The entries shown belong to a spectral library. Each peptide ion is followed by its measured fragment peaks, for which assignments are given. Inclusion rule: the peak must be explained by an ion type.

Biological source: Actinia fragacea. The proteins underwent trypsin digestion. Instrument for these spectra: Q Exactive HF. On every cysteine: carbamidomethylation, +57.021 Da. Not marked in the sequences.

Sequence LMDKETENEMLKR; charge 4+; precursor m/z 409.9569
102.055;53 immonium E,
104.053;100 immonium M,
175.118;59 y(1),
217.136;33 a(2),
274.172;10 y(4)^2+,
286.186;5 y(2)-NH3,
303.212;32 y(2),
329.687;17 y(5)-H2O^2+,
355.159;9 internal DKE-H2O,
373.169;16 internal DKE,
375.167;6 internal MDK,
387.201;6 y(6)-NH3^2+,
395.713;11 y(6)^2+,
416.296;67 y(3),
426.553;11 y(10)^3+,
451.229;7 y(7)-H2O^2+,
464.895;8 y(11)^3+,
465.229;8 y(11)^3+ iso1,
474.215;5 internal DKET,
504.209;8 internal MDKE,
508.575;18 y(12)^3+,
510.758;25 y(8)^2+,
547.335;64 y(4),
566.272;28 y(9)-H2O^2+,
575.280;28 y(9)^2+,
630.325;7 y(10)-H2O^2+,
630.815;8 y(10)-NH3^2+,
639.326;22 y(10)^2+,
658.364;6 y(5)-H2O,
676.379;26 y(5),
688.332;14 y(11)-NH3^2+,
696.838;20 y(11)^2+,
773.392;9 y(6)-NH3,
790.418;35 y(6),
919.459;11 y(7),
1020.509;19 y(8),
1149.549;12 y(9)
Probability: 99%

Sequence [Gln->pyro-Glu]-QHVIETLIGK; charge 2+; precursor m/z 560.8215
102.055;7 immonium E,
110.071;18 immonium H,
129.102;36 y(1)-H2O,
130.086;23 y(1)-NH3,
147.112;27 y(1),
186.123;10 y(2)-H2O,
187.106;9 y(2)-NH3,
204.133;34 y(2),
221.103;30 a(2),
249.097;100 b(2),
317.217;18 y(3),
326.169;9 internal IET-H2O,
344.179;9 internal IET,
348.165;47 b(3),
457.263;7 internal IETL,
461.247;8 b(4),
531.345;9 y(5),
590.290;8 b(5),
660.387;13 y(6),
673.324;21 b(6)-H2O,
773.466;20 y(7),
872.537;17 y(8)
Probability: 99%

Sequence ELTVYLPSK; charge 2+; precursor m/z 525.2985
102.055;6 a(1),
129.102;12 y(1)-H2O,
130.086;5 y(1)-NH3,
136.075;9 immonium Y,
147.112;12 y(1),
157.096;1 internal PS-CO,
173.128;21 internal TV-CO,
183.149;1 internal LP-CO,
185.091;6 internal PS,
201.123;10 internal TV,
211.143;1 internal LP,
215.138;50 a(2),
216.132;2 y(2)-H2O,
225.122;9 b(2)-H2O,
234.144;12 y(2),
235.144;2 internal VY-CO,
243.133;10 b(2),
249.159;3 internal YL-CO,
263.138;2 internal VY,
277.154;3 internal YL,
280.164;2 internal LPS-H2O,
298.175;4 internal LPS,
313.185;7 y(3)-H2O,
326.169;14 b(3)-H2O,
331.196;100 y(3),
344.178;2 b(3),
364.185;11 internal TVY,
425.235;5 b(4)-H2O,
426.268;2 y(4)-H2O,
444.279;17 y(4),
461.236;1 internal YLPS,
477.268;2 internal LTVY,
607.341;29 y(5),
706.410;10 y(6),
807.456;16 y(7)
Probability: 99%